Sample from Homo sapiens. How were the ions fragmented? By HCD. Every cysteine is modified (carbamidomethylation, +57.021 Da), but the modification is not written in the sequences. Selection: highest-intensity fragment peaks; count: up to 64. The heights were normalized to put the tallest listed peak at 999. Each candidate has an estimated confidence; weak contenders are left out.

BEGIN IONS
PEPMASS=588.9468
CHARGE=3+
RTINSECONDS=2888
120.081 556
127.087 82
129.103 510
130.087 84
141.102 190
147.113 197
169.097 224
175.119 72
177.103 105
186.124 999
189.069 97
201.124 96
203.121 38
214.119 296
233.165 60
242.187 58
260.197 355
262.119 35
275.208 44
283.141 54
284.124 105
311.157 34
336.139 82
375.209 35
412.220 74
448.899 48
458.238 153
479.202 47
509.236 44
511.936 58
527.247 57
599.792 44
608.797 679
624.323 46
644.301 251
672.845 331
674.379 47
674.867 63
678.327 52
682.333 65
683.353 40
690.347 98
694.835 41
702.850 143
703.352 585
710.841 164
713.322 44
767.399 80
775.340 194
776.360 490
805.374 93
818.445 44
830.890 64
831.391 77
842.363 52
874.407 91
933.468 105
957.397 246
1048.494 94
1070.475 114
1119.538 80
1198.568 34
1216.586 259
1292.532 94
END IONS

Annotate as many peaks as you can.
147.113 y1 +K, 260.197 y2 +I, 690.347 y5 +WED, 805.374 y6 +D, 933.468 y7 +K, 1048.494 y8 +D, 1119.538 y9 +A, 1216.586 y10 +P, 608.797 y10²⁺, 682.333 y11²⁺ +F, 710.841 y12²⁺ +G, 776.360 y13²⁺ +M, 214.119 b2 +NV, 129.103 y1-H2O, 130.087 y1-NH3, 242.187 y2-H2O, 458.238 y7-H2O²⁺, 1198.568 y10-H2O, 599.792 y10-H2O²⁺, 186.124 a2, 141.102 PA-CO internal, 169.097 PA internal, 189.069 MG internal, 284.124 PAD internal, 336.139 MGF internal, 412.220 PADK internal, 527.247 PADKD internal, 713.322 PADKDW internal, 120.081 F immonium

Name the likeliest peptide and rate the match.
NVMGFPADKDWEDIK [0.99]